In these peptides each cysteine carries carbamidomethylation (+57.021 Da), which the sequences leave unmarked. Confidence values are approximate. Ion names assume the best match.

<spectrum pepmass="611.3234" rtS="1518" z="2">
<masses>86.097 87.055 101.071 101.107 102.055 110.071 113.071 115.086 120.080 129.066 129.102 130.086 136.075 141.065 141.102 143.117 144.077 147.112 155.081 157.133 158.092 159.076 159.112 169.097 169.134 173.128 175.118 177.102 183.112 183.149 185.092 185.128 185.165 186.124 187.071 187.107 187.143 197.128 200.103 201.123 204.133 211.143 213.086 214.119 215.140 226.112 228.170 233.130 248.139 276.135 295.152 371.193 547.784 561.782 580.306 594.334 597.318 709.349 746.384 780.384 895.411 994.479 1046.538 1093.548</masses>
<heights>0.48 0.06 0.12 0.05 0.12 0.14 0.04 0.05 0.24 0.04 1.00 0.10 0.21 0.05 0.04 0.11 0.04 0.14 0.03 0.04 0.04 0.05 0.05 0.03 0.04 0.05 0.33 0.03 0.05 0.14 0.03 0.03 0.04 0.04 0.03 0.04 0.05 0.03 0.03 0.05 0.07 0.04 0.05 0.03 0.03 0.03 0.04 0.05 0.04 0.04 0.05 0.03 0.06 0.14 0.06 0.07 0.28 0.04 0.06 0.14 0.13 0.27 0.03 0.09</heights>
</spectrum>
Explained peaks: 86.10 = L/I immonium | 101.11 = a1 | 102.06 = E immonium | 136.08 = Y immonium | 158.09 = y1-NH3 | 175.12 = y1 | 211.14 = b2-NH3 | 228.17 = b2 | 580.31 = y4 | 709.35 = y5 | 780.38 = y6 | 895.41 = y7 | 994.48 = y8 | 1093.55 = y9
Peptide: KVVDAEYLER
Assignment confidence: fairly high
Could also be: none close
Chemical formula: C54H88N14O18 | Error: -6.4 ppm | Matched intensity: 33% | Bonds covered: 7 of 9 | Protein match: Uncharacterized protein (PTTT1_LOCUS4324, A0A8J9WZW6) | Organism: Phaeodactylum tricornutum | Observed mass: 1220.632 Da | Residues whose order the peaks leave open: Y7-E9

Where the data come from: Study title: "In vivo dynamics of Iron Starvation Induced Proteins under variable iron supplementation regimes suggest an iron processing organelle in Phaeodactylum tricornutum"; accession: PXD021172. Source species: Phaeodactylum tricornutum. Conditions of this sample: material: cells. Enzyme used for proteolysis: trypsin. Spectra were acquired on Q Exactive Plus.